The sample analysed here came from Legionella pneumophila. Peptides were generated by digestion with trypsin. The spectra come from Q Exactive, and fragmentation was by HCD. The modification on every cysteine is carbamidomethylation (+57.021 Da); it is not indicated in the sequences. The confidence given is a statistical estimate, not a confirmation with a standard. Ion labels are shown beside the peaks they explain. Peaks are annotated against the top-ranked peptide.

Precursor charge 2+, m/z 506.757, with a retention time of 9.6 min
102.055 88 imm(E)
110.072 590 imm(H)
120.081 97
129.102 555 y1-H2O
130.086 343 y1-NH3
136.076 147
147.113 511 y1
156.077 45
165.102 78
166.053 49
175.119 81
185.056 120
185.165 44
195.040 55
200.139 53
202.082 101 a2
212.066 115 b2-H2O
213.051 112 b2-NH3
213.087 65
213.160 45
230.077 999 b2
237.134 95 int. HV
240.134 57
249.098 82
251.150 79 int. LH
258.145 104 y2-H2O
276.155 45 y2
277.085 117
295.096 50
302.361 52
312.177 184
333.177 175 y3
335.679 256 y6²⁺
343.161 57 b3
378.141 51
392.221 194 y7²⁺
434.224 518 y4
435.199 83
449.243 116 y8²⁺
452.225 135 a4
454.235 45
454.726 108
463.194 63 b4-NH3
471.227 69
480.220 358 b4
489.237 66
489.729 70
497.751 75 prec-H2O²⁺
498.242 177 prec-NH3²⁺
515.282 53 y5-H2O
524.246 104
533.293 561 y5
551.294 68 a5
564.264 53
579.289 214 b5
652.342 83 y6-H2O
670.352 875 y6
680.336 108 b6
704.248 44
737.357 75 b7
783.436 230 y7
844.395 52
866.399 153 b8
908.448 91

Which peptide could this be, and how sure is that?
#1 DNLHVTGEK (confidence 99%)

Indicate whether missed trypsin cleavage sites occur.
No.